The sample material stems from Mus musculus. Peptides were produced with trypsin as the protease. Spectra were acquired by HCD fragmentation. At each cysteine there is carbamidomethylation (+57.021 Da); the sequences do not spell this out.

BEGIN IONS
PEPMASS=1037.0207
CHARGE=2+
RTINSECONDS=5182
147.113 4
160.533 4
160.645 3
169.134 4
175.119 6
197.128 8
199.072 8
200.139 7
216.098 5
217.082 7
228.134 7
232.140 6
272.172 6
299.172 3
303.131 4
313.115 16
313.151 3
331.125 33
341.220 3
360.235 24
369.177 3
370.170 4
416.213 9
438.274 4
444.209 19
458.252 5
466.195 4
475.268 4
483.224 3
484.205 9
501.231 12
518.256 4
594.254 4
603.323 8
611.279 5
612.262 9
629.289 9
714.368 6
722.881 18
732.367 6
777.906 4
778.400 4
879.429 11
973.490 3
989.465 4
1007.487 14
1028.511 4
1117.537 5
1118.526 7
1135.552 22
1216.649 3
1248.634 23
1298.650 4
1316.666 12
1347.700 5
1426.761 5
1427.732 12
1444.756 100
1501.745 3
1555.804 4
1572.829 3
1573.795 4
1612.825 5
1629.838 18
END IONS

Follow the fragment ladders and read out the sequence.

With m/z 1037.0207 and charge 2+, the precursor has a neutral mass of 2072.027 Da.

y ladder, starting at 19.018 for water plus a proton, read from the C-terminus:
y1 147.113: +128.095 = K
y3 360.235: +213.122 = possibly G + R, or N + V
y4 475.268: +115.033 = D
y5 603.323: +128.055 = Q
y6 732.367: +129.044 = E
y7 879.429: +147.062 = F
y8 1007.487: +128.058 = Q
y9 1135.552: +128.065 = Q
y10 1248.634: +113.082 = L/I
y11 1347.700: +99.066 = V
y12 1444.756: +97.056 = P
y14 1629.838: +185.082 = possibly A + N, or G + Q
From the last y ion to the intact peptide (MH+): 443.20 = an unassigned stretch

From a start of one proton (1.007), the b ions read from the N-terminal end:
b2 217.082: +216.075 = possibly D + T, or E + S
b3 331.125: +114.043 = N
b4 444.209: +113.084 = L/I
b5 501.231: +57.022 = G
b6 629.289: +128.058 = Q

Partial sequence: [216.075]NLGQPVLQQFEQD[213.122]K. L = Leu or Ile.

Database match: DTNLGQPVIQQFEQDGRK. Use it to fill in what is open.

The gap of 216.075 is DT, calculated 216.075.
The gap of 213.122 is GR, calculated 213.123.
Peptide mass: 2072.029 Da (calculated).

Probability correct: 99%
Marked peaks: 1444.756 y12, 331.125 b3, 360.235 y3, 1248.634 y10, 1135.552 y9, 444.209 b4, 1629.838 y14, 722.881 y12^2+, 313.115 b3-H2O, 1007.487 y8, 501.231 b5, 1427.732 y12-NH3, 879.429 y7, 416.213 a4, 629.289 b6, 612.262 b6-NH3, 484.205 b5-NH3, 603.323 y5, 197.128 int(PV), 199.072 b2-H2O, 1118.526 y9-NH3, 228.134 int(NL), 200.139 int(NL-CO), 217.082 b2, 732.367 y6, 714.368 y12-NH3^2+, 216.098 int(TN), 611.279 b6-H2O, 1347.700 y11, 1117.537 y9-H2O, 778.400 y13-NH3^2+, 475.268 y4, 169.134 int(PV-CO), 777.906 y13-H2O^2+, 303.131 a3, 438.274 int(QPVI), 1028.511 p-NH3^2+, 147.113 y1, 483.224 b5-H2O, 341.220 int(VIQ), 299.172 int(LGQ)